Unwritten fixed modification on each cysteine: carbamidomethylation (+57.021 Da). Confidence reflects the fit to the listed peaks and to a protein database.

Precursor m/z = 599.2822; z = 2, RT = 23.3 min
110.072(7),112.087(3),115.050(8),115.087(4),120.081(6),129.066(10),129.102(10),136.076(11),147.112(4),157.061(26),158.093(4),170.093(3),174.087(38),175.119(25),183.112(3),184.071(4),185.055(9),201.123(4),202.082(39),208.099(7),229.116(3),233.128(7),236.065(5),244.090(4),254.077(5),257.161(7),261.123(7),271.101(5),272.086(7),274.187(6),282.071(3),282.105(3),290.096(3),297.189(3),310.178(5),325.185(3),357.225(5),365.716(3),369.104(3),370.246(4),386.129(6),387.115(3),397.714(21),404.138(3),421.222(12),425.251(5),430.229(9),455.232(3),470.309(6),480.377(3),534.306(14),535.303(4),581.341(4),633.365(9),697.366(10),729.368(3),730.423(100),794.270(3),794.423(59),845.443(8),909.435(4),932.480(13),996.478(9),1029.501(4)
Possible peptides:
1) NSSDPYIM[+15.9949]VR - 0.65
2) NSSDPYLM[+15.9949]VR - 0.35
I/L variants: identical fragment masses.
Neutral mass: 1196.550 Da
Identified fragments (best match):
- imm(R-NH3), 112.087
- imm(Y), 136.076
- y1-NH3, 158.093
- a2, 174.087
- y1, 175.119
- b2-H2O, 184.071
- b2-NH3, 185.055
- b2, 202.082
- int(PY-CO), 233.128
- y2-NH3, 257.161
- int(PY), 261.123
- b3-H2O, 271.101
- b3-NH3, 272.086
- y2, 274.187
- int(SSD), 290.096
- y3-CH4SO, 357.225
- y6-CH4SO²⁺, 365.716
- b4-H2O, 386.129
- b4-NH3, 387.115
- y6²⁺, 397.714
- b4, 404.138
- y3, 421.222
- y7²⁺, 455.232
- y4-CH4SO, 470.309
- y4, 534.306
- y5, 697.366
- y6-CH4SO, 730.423
- y6, 794.423
- y8-CH4SO, 932.480
- y8, 996.478

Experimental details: Protease for the digest: trypsin. Spectra were recorded on Q Exactive using HCD fragmentation.